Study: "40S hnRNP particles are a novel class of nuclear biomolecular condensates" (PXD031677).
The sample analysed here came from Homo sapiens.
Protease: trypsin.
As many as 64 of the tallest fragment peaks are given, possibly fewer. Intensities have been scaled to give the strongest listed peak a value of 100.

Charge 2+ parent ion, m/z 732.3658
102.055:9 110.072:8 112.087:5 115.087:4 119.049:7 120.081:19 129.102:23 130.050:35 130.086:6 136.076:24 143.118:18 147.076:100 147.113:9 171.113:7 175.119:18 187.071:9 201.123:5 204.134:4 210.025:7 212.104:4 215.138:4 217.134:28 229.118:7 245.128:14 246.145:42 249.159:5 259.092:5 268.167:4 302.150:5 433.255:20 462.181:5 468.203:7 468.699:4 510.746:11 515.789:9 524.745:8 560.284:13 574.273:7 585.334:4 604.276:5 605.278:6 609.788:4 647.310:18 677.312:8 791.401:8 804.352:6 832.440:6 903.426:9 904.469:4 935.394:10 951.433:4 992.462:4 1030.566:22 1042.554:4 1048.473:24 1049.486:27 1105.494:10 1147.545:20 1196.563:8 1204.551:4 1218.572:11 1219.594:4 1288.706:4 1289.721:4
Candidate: GLPFGC(+57.02)SKEEIVQ [99%]
Mass error: +3.0 ppm | Share of listed intensity explained: 51% | Bond coverage: 8 of 12 | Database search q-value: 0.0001 | Measured neutral mass: 1462.717 Da | Peptide ends: one end was not made by the enzyme | Residues the ladder does not order: G1-L2, S7-E10
Peaks accounted for: y_1 +Q 147.076, y_2 +V 246.145, y_7 832.440, y_8 +C(+57.02) 992.462, y_9 +G 1049.486, y_10 +F 1196.563, y_11²⁺ +P 647.310, b_2 +GL 171.113, b_3 +P 268.167, b_10 1105.494, b_11 +I 1218.572, b_11²⁺ 609.788, y_1-NH3 130.050, y_2-NH3 229.118, a_2 143.118, int PF-CO 217.134, int PF 245.128, int EE 259.092, int PFG 302.150, int PFGC(+57.02) 462.181, imm(E) 102.055, imm(F) 120.081